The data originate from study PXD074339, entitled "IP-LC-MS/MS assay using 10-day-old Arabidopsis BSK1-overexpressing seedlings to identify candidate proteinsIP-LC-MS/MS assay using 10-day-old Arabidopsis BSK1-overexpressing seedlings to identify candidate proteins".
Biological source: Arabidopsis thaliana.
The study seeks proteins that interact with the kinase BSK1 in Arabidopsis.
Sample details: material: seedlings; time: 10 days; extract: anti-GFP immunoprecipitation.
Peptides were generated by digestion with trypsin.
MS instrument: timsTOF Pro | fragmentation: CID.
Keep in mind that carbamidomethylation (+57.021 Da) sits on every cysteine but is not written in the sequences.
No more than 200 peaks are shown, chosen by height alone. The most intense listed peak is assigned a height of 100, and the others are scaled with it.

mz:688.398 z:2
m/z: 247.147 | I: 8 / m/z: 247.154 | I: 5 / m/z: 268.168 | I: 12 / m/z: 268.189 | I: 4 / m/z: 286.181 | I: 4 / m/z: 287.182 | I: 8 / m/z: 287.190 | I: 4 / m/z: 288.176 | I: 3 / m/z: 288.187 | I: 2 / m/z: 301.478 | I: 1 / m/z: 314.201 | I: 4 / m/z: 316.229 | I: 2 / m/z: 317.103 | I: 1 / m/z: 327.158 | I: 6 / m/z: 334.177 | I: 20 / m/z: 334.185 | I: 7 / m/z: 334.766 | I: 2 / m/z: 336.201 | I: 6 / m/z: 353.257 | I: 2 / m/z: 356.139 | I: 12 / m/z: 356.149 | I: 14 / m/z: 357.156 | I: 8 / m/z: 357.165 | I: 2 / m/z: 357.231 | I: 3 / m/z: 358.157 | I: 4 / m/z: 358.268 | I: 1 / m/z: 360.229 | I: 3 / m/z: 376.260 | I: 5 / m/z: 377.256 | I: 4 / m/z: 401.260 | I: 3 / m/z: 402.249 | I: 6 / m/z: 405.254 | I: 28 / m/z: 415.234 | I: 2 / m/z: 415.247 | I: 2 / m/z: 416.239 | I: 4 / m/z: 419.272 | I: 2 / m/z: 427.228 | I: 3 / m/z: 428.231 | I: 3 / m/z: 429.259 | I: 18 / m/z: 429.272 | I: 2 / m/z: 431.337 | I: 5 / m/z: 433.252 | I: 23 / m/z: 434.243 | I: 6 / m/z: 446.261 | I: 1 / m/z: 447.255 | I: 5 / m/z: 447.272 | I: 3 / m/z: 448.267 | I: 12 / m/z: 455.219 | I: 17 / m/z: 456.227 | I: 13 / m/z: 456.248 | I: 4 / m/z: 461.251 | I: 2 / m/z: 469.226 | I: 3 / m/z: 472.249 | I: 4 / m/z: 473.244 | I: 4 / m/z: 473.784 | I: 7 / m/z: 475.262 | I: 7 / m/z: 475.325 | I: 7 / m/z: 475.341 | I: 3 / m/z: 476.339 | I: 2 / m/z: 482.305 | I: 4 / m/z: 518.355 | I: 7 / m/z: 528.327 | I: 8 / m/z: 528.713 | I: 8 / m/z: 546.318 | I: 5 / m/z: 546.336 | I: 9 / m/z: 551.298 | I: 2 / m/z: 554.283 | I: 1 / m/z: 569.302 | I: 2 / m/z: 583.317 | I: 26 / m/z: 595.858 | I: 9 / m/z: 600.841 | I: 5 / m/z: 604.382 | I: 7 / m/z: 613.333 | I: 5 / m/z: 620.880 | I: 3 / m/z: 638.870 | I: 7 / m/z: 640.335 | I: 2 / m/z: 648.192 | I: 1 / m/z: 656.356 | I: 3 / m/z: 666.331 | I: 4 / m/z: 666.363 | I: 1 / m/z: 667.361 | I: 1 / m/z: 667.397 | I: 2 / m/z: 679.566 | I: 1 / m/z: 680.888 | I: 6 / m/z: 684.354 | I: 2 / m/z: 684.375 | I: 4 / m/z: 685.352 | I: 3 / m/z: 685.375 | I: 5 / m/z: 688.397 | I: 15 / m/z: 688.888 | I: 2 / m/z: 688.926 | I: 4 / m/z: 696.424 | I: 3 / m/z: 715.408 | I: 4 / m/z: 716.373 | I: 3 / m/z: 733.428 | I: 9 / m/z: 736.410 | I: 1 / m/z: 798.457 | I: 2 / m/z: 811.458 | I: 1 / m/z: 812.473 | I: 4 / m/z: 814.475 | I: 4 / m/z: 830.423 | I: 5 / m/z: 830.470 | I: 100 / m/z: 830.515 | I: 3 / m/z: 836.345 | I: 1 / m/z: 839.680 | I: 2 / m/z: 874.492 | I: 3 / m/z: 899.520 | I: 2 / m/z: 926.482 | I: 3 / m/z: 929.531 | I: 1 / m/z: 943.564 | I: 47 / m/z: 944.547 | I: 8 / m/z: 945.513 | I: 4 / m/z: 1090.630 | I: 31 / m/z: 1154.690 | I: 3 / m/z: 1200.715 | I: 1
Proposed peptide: VSVFLPEEVKTK
ID confidence: very high, 99%
Calculated monoisotopic mass: 1374.7759 Da
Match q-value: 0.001
Measured neutral mass: 1374.781 Da
Order not fixed by the main ion series: S2-V3, K10-K12
Explained peaks:
mz,ion
830.470,y7
943.564,y8
1090.630,y9
405.254,a4
583.317,PEEVK internal
433.252,b4
455.219,PEEV internal
356.149,PEE internal
268.168,b3-H2O
546.336,b5
733.428,y6
528.327,b5-H2O
638.870,y11++
604.382,y5
475.325,y4
376.260,y3
812.473,y7-H2O
286.181,b3
715.408,y6-H2O
415.234,b4-H2O